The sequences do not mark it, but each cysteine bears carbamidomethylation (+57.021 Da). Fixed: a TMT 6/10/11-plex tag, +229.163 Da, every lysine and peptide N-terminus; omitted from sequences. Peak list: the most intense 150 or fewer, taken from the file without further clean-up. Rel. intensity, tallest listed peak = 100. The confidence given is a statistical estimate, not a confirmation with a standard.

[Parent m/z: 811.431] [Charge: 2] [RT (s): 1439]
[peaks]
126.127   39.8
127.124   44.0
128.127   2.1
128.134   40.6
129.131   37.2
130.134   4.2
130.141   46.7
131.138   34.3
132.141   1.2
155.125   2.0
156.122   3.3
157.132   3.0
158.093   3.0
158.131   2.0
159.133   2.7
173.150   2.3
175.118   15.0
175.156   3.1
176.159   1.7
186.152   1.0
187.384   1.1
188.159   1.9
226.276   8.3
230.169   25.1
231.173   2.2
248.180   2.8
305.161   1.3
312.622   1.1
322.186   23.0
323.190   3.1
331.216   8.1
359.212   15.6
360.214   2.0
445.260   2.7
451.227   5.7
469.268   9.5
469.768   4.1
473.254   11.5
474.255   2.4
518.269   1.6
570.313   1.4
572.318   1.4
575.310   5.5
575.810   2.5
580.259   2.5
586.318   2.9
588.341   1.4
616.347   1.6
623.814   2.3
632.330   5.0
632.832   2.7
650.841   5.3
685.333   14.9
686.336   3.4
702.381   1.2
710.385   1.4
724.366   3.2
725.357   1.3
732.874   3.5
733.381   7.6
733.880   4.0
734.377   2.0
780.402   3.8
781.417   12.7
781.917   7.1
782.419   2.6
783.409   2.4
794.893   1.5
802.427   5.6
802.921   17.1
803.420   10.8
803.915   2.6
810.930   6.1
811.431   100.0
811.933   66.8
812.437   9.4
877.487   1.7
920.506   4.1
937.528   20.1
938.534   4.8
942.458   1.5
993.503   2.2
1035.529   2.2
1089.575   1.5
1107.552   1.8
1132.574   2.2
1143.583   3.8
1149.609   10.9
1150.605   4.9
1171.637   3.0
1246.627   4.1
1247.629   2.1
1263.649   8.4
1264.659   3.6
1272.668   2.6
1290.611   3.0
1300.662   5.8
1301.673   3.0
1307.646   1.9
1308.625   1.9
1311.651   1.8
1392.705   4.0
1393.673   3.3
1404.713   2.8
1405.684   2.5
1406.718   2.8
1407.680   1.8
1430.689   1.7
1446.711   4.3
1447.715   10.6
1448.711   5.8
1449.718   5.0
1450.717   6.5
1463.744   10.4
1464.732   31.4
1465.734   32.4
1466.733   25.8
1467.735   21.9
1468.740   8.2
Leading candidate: ENPDKEEFR
Conf.: 99%
Formula: C65[13C]8H114N16[15N]2O23 | Explained intensity: 71% | Cleavages seen: 7 of 8 | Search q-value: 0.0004 | Source protein: Poly(A) polymerase alpha (PAPOLA, P51003) | Taxon: Homo sapiens | Neutral mass: 1620.847 Da
What each peak is: 126.13 [tag reporter], 127.12 [tag reporter], 128.13 [tag reporter], 128.13 [tag reporter], 129.13 [tag reporter], 130.13 [tag reporter], 130.14 [tag reporter], 131.14 [tag reporter], 132.14 [tag reporter+i], 158.09 [y1-17], 175.12 [y1], 230.17 [cleaved tag], 231.17 [cleaved tag+i], 305.16 [y2-17], 322.19 [y2], 323.19 [y2+i], 331.22 [a1], 359.21 [b1], 360.21 [b1+i], 445.26 [a2], 451.23 [y3], 469.27 [y5^2], 469.77 [y5^2+i], 473.25 [b2], 474.26 [b2+i], 518.27 [y6-17^2], 570.31 [b3], 575.31 [y7^2], 575.81 [y7^2+i], 586.32 [b6^2], 616.35 [KEE internal], 623.81 [y8-17^2], 632.33 [y8^2], 632.83 [y8^2+i], 650.84 [b7^2], 685.33 [b4], 686.34 [b4+i], 724.37 [b8^2], 802.43 [precursor-18^2], 802.92 [precursor-17^2], 803.42 [precursor-17^2+i], 803.92 [precursor-17^2+2i], 811.43 [precursor^2], 811.93 [precursor^2+i], 812.44 [precursor^2+2i], 920.51 [y5-17], 937.53 [y5], 938.53 [y5+i], 1035.53 [y6-17], 1132.57 [y7-17], 1149.61 [y7], 1150.61 [y7+i], 1171.64 [b6], 1246.63 [y8-17], 1247.63 [y8-17+i], 1263.65 [y8], 1264.66 [y8+i], 1300.66 [b7], 1301.67 [b7+i]

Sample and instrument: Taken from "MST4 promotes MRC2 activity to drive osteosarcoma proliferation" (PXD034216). Taxon: Homo sapiens. The sample: strain: SaOS-2; material: osteosarcoma cells; tmt mix: MST4 overexpression and empty vector control, three replicates each. Digest: trypsin. Setup: Orbitrap Fusion, HCD.